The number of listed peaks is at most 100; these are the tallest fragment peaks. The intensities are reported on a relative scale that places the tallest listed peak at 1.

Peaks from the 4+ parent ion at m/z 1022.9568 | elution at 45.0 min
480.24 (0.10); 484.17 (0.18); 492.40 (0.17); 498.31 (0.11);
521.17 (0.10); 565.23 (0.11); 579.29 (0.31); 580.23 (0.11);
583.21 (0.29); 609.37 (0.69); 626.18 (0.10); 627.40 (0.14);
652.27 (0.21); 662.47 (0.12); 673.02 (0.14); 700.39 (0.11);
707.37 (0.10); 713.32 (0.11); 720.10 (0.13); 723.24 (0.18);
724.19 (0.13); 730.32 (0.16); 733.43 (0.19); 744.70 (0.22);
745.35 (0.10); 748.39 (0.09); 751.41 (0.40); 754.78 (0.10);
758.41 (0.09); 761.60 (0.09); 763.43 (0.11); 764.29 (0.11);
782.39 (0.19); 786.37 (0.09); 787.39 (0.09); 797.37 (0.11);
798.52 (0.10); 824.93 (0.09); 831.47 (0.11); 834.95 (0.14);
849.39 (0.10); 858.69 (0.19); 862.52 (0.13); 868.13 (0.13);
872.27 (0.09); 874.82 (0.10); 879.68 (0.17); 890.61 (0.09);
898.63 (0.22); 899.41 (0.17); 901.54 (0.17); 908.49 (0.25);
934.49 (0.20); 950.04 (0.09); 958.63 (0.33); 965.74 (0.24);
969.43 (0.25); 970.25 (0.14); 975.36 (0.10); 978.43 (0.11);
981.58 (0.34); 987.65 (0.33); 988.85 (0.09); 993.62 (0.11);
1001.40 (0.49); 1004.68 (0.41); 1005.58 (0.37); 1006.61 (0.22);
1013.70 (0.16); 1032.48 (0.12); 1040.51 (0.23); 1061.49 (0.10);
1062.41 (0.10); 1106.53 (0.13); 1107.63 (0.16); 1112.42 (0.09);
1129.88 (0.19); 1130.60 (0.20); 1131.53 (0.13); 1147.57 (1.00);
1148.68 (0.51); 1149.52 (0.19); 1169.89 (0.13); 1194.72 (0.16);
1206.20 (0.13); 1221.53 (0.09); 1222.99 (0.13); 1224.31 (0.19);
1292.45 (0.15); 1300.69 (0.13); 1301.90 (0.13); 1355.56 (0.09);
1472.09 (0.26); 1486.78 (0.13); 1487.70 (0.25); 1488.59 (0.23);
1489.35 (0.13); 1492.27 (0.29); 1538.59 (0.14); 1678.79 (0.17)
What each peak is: 498.31 = y4 | 627.40 = y5 +E | 797.37 = y7 +GL | 898.63 = y8 +T | 969.43 = y9 +A | 1106.53 = y10 +H | 1061.49 = y18^2+ | 1222.99 = y20^2+ +WH | 981.58 = y25^3+ | 484.17 = b5 | 583.21 = b6 +V | 782.39 = b8 +AQ | 1032.48 = b10 +HL | 1147.57 = b11 +D | 1487.70 = b14 +PQD | 1206.20 = b22^2+ | 480.24 = y4-H2O | 970.25 = y9 M+1 | 1148.68 = b11 M+1 | 1488.59 = b14 M+1
Call: SSDGHVAQHLDPQDVGWHSGNWYYNMHATGLEHEGR selected as M+1
Posterior probability: 80%

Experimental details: The sample was taken from Cutibacterium granulosum DSM 20700. The digesting enzyme was trypsin. Instrument: Orbitrap Fusion Lumos, CID. Fragment m/z values are accurate only to about 0.5.